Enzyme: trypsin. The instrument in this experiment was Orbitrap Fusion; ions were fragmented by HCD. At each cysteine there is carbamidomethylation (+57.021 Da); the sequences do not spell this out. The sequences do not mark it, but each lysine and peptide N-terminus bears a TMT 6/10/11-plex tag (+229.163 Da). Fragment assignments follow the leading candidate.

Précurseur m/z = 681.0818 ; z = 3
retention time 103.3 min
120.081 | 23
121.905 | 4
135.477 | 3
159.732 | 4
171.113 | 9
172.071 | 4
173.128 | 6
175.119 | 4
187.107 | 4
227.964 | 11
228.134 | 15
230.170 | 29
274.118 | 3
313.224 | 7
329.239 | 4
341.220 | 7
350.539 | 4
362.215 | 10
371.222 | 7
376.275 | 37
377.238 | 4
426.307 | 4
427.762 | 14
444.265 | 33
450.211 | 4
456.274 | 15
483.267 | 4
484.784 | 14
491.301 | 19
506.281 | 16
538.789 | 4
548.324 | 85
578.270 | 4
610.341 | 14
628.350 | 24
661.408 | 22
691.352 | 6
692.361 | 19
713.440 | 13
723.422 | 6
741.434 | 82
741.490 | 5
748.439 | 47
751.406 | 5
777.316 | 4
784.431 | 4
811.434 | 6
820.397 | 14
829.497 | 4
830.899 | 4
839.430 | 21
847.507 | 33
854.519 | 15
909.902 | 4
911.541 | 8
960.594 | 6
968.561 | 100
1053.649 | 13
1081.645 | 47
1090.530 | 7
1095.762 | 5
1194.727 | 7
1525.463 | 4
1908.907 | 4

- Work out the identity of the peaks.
  171.113 int IG, 187.107 int VS, 228.134 int IGG, 230.170 whole tag, 329.239 b1, 341.220 int IIGG, 376.275 y1, 444.265 b2, 491.301 y2, 548.324 y3, 610.341 b4-H2O, 628.350 b4, 661.408 y4, 713.440 a5, 723.422 b5-H2O, 741.434 b5, 748.439 y5, 829.497 y6-H2O, 847.507 y6, 854.519 b6, 911.541 b7, 960.594 y7, 968.561 b8, 1053.649 a9, 1081.645 b9, 1194.727 b10

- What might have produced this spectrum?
  VDPSIIGGLIVSIGDK
Confidence: 99%

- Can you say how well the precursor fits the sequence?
  Expected m/z 681.0818; deviation 0.0 ppm.

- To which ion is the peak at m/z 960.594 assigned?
  m/z 960.594 represents y7, namely the last 7 residues (IVSIGDK), charge 1+.

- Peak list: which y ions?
  y1, y2, y3, y4, y5, y6 and y7.

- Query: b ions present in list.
  b1, b2, b4, b5, b6, b7, b8, b9 and b10.